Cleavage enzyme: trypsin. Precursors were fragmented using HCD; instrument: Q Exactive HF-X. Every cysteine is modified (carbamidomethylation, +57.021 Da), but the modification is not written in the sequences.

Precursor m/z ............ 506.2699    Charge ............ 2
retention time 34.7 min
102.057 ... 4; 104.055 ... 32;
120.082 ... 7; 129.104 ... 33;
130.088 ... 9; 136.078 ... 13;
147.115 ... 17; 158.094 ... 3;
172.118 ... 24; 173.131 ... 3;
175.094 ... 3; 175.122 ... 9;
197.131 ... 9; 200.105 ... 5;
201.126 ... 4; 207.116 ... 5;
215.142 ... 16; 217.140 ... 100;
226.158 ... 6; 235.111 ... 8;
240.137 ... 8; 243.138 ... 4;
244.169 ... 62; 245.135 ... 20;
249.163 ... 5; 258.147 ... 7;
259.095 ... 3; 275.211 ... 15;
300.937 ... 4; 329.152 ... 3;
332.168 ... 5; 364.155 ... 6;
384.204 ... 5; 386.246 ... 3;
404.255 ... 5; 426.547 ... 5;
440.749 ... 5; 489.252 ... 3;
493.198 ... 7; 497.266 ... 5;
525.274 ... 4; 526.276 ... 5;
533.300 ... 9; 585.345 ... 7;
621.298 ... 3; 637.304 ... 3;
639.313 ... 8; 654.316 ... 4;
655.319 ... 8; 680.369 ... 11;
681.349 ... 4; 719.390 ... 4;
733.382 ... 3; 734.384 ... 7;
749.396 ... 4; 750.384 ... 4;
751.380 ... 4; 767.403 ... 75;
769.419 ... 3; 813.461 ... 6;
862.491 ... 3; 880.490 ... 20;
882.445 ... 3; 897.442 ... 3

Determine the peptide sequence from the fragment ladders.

A precursor at m/z 506.2699 with charge 2+ means a neutral mass of 1010.525 Da.

y series | from C-terminus | start H2O + H+ (19.018):
y1 147.115: +128.097 = K
y2 275.211: +128.096 = K
y3 404.255: +129.044 = E
y4 533.300: +129.045 = E
y5 680.369: +147.069 = F
y6 767.403: +87.034 = S
y7 880.490: +113.087 = L/I
From the last y ion up to MH+: 131.04 = M

Start at 1.007 (a proton) and follow the b series from the N-terminus:
b2 245.135: +244.128 = a mass that would fit F + P, or L/I + M
b3 332.168: +87.033 = S

Spectrum assigned to MLSFEEKK (calc. 1010.511 Da). Telling L from I takes more than these masses.

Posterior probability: 0.99
Peaks accounted for:
147.115 y1
275.211 y2
404.255 y3
533.300 y4
680.369 y5
767.403 y6
384.204 y6^2+
880.490 y7
440.749 y7^2+
245.135 b2
332.168 b3
129.104 y1-H2O
130.088 y1-NH3
386.246 y3-H2O
258.147 y4-H2O^2+
749.396 y6-H2O
217.140 a2
497.266 precursor-H2O^2+
173.131 internal-LS-CO
201.126 internal-LS
207.116 internal-SF-CO
235.111 internal-SF
259.095 internal-EE
364.155 internal-SFE
493.198 internal-SFEE
102.057 immonium E
104.055 immonium M
120.082 immonium F